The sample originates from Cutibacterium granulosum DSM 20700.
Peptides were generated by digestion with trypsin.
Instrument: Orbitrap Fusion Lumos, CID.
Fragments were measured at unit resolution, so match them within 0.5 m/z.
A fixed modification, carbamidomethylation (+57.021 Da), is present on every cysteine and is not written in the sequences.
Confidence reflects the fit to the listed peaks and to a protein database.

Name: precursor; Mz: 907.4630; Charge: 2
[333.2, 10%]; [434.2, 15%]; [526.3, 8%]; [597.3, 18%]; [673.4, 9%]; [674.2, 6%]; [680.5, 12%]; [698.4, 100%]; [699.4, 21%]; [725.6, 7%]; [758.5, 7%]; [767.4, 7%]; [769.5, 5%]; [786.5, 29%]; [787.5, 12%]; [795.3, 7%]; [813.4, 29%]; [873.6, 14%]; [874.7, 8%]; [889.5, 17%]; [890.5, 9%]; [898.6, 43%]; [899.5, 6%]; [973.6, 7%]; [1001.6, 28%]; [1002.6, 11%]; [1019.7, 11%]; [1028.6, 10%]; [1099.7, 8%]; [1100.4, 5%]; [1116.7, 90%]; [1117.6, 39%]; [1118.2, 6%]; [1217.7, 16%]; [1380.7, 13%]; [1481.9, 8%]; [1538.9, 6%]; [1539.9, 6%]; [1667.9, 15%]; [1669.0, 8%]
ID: RIQQFLSQN[Deamidated]TYTGEK
Estimated confidence: 99%
Other candidates: -
Modifications: deamidation on N9; Formula: C79H124N22O27; Precursor mass error: +6.0 ppm; Matched intensity: 89%; Bonds covered: 11 of 14; Taxon: Cutibacterium granulosum; Residues whose order the peaks leave open: R1-Q4
Peak annotations:
y6 698.4
b9 1116.7
precursor-H2O 2+ 898.6
b9 isotope 1117.6
b6 786.5
y7 813.4
b8 1001.6
y6 isotope 699.4
y5 597.3
b10 1217.7
y4 434.2
b14 1667.9
b7 873.6
b11 1380.7
b6 isotope 787.5
y6-H2O 680.5
b8 isotope 1002.6
y9 1028.6
y3 333.2
b5 673.4
b9-NH3 1099.7
b14 isotope 1669.0
b7 isotope 874.7
b12 1481.9
b4 526.3
a6 758.5
a8 973.6
y7-H2O 795.3
b13 1538.9
b13 isotope 1539.9
b6-NH3 769.5